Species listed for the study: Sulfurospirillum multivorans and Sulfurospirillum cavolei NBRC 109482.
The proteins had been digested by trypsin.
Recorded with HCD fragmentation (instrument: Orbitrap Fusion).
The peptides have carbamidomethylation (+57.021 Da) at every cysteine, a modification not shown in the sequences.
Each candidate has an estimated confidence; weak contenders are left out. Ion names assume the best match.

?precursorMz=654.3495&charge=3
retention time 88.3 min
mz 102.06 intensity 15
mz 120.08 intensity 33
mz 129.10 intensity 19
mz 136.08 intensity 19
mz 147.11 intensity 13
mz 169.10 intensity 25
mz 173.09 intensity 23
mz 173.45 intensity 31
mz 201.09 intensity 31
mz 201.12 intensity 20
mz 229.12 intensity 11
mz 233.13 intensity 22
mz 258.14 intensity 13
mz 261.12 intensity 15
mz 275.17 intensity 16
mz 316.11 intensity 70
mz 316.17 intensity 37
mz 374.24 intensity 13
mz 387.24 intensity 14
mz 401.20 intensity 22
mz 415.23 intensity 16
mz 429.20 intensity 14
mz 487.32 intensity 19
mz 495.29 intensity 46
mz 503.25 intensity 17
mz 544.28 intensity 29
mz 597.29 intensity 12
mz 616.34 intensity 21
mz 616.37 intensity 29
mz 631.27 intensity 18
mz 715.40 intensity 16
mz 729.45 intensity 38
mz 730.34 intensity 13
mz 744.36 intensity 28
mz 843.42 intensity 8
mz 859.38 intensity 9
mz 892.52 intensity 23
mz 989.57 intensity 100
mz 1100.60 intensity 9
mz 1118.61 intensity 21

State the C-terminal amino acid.
K, that is, lysine.

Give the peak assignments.
102.06 immonium E, 120.08 immonium F, 129.10 y1-H2O, 136.08 immonium Y, 147.11 y1, 169.10 internal PA, 173.09 a2, 201.09 b2, 201.12 internal DI-CO, 229.12 internal DI, 233.13 internal PY-CO, 258.14 y2-NH3, 261.12 internal PY, 275.17 y2, 316.11 b3, 316.17 internal PAF, 374.24 y3, 401.20 a4, 415.23 internal PAFV, 429.20 b4, 487.32 y4, 495.29 y8^2+, 503.25 internal EPYL, 544.28 internal PAFVE, 597.29 b6, 616.34 internal PYLEL, 616.37 y5, 715.40 internal PYLELV, 729.45 y6, 744.36 b7, 843.42 b8, 892.52 y7, 989.57 y8, 1100.60 y9-H2O, 1118.61 y9

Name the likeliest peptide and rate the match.
AEDIPAFVEPYLELVQK [very strong]